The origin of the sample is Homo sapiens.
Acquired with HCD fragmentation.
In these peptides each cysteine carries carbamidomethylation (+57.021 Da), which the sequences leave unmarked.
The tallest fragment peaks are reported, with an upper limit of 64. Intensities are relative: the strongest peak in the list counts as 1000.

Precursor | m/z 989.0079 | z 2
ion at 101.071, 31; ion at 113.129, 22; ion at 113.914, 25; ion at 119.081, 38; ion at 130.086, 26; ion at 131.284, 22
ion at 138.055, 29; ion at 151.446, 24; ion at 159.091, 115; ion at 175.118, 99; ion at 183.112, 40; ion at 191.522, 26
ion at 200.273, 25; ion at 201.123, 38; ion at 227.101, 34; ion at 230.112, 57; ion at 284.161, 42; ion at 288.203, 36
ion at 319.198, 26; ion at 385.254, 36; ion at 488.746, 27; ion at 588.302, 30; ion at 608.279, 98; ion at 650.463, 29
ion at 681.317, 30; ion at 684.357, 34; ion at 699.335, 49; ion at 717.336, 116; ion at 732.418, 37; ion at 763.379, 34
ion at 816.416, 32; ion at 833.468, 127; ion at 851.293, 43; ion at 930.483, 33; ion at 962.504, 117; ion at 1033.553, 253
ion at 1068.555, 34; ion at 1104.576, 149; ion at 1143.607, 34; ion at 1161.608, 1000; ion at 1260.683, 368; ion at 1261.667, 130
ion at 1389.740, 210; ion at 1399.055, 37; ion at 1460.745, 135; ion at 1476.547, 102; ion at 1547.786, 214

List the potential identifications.
1. VTTQSAEVGAAETTLTELR, probability 99%

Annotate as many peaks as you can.
mz,ion
175.118,y1
288.203,y2
732.418,y6
833.468,y7
962.504,y8
1033.553,y9
1104.576,y10
1161.608,y11
1260.683,y12
1389.740,y13
1460.745,y14
1547.786,y15
201.123,b2
588.302,b6
717.336,b7
816.416,b8
1143.607,y11-18
930.483,y18-18^2
183.112,b2-18
284.161,b3-18
699.335,b7-18
230.112,int. TQ
101.071,immonium Q